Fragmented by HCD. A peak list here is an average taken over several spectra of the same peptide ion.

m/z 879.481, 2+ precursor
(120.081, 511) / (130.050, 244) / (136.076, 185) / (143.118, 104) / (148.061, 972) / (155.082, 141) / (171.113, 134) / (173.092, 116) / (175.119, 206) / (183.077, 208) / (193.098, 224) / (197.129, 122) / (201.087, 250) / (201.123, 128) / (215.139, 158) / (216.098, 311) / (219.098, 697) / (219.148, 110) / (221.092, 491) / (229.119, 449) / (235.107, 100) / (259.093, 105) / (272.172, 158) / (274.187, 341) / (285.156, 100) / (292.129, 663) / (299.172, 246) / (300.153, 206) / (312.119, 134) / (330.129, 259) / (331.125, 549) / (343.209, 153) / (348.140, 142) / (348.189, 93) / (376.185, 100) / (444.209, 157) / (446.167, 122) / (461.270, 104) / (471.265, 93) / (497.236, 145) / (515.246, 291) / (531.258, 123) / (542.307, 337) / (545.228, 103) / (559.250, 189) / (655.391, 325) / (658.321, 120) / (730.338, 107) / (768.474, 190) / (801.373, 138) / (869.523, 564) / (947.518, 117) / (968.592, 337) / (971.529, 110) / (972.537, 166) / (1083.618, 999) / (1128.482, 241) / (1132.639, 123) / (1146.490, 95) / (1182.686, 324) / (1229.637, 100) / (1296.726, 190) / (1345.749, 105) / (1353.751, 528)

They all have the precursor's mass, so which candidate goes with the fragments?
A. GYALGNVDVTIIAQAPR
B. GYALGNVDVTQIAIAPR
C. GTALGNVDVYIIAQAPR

Choose A, GYALGNVDVTIIAQAPR.

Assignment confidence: secure
Ions assigned:
imm(Y)	136.076
int. LG-CO	143.118
int. LG	171.113
y1	175.119
a2	193.098
int. TI-H2O	197.129
int. VT	201.123
int. TI	215.139
b2	221.092
int. YA	235.107
y2	272.172
int. LGN	285.156
b3	292.129
y3	343.209
int. YAL	348.189
y4	471.265
y5	542.307
b6-NH3	559.250
y6	655.391
b7-NH3	658.321
y7	768.474
y8	869.523
y9	968.592
y10	1083.618
y11	1182.686
y12	1296.726
y13	1353.751